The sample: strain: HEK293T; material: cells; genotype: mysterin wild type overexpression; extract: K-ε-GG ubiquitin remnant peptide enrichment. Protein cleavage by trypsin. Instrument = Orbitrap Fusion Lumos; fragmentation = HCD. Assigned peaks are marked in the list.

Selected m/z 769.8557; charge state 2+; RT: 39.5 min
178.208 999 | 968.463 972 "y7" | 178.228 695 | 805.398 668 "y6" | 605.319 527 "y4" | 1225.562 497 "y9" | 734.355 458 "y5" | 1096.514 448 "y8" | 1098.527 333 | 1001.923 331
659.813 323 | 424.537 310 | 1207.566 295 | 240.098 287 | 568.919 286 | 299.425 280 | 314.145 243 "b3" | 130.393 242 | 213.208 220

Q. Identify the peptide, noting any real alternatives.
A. ANQEQYAEGK(+114.04)MR [99%]

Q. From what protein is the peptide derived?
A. Mortality factor 4-like protein 1 (MORF4L1, Q9UBU8), residues 118 to 129.

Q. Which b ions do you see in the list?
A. b3.

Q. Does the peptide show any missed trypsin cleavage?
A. There are none.

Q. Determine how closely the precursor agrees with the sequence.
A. theoretical_mz=769.8544; error=+1.6 ppm.